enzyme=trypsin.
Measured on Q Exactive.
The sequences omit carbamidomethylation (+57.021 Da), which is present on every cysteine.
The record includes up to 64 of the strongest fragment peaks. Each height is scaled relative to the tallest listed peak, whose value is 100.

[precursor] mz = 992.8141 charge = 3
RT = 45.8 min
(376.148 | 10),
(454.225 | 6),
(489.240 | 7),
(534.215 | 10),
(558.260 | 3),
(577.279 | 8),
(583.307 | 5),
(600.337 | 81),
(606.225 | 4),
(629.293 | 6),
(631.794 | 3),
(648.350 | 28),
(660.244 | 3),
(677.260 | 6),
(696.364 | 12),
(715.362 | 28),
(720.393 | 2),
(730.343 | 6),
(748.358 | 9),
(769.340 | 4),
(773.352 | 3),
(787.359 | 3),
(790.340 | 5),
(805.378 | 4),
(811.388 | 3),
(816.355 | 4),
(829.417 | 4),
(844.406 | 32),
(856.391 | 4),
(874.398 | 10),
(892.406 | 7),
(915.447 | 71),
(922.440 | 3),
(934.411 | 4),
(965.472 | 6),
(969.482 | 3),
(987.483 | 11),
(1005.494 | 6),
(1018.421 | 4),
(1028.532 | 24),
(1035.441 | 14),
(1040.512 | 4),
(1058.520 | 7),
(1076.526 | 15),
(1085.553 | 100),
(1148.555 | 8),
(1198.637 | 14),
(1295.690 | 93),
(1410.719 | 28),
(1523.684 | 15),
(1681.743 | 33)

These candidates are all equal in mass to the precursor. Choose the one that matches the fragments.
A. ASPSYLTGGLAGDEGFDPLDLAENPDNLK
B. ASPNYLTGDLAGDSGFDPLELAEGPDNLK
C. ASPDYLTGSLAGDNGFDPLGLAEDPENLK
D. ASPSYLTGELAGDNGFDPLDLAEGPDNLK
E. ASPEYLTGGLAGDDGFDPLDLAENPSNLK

Candidate C: ASPDYLTGSLAGDNGFDPLGLAEDPENLK. The number of matched b and y ions is 2 for A, 6 for B, 17 for C, 1 for D and 0 for E.

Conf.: confident, 99%
Peak identities:
- y5+, 600.337
- y6+, 715.362
- y7+, 844.406
- y8+, 915.447
- y9+, 1028.532
- y10+, 1085.553
- y11+, 1198.637
- y12+, 1295.690
- y12++, 648.350
- y13+, 1410.719
- y17++, 922.440
- b7+, 748.358
- b8+, 805.378
- b9+, 892.406
- b10+, 1005.494
- b11+, 1076.526
- b17+, 1681.743
- y5-NH3+, 583.307
- b6-H2O+, 629.293
- b7-H2O+, 730.343
- b8-H2O+, 787.359
- b9-H2O+, 874.398
- b10-H2O+, 987.483
- b11-H2O+, 1058.520
- int. PDYL, 489.240